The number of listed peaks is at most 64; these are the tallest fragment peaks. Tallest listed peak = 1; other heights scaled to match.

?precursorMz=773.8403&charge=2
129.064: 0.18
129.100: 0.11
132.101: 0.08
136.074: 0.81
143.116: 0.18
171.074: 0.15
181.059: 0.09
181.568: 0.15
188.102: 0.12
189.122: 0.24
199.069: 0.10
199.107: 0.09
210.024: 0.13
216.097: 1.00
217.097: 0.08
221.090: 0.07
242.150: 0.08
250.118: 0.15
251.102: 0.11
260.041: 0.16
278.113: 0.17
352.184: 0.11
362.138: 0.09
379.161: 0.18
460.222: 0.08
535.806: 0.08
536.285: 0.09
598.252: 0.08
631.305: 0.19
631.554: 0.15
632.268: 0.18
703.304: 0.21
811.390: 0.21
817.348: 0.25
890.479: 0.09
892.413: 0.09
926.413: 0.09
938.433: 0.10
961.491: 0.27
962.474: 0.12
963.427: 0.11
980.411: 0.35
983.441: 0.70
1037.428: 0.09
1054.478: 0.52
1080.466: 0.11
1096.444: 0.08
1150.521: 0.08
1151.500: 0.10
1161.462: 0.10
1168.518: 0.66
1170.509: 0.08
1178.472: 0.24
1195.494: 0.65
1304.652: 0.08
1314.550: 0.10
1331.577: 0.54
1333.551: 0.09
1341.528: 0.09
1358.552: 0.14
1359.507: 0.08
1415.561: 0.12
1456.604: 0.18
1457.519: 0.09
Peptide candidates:
1. TNYNAGDRSTDYGI (99%)
Mods: none
Formula: C64H95N19O26
Calculated monoisotopic mass: 1545.6696 Da
Cleavages seen: 10 of 13
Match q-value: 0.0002
Source protein: Lysozyme C (LYZ, P61626)
Measured neutral mass: 1545.666 Da
Residues whose order the peaks leave open: T1-N2, R8-T10
Peak annotations: 129.06 AG internal; 132.10 y1; 136.07 immonium Y; 188.10 a2; 189.12 y2; 199.07 b2-NH3; 216.10 b2; 221.09 YG internal; 250.12 NY-CO internal; 278.11 NY internal; 352.18 y3; 362.14 b3-NH3; 379.16 b3; 598.25 b11++; 811.39 y7; 926.41 y8; 983.44 y9; 1054.48 y10; 1080.47 b10; 1150.52 y11-H2O; 1151.50 y11-NH3; 1168.52 y11; 1178.47 b11-NH3; 1195.49 b11; 1314.55 y12-NH3; 1331.58 y12; 1341.53 b12-NH3; 1358.55 b12; 1415.56 b13

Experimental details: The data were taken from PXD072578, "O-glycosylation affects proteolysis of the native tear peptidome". Species sampled: Homo sapiens. Experimental condition: material: tear fluid; extract: endogenous peptides (10 kDa filtrate). Protease digestion: not performed. Which instrument and fragmentation? Orbitrap Eclipse and HCD.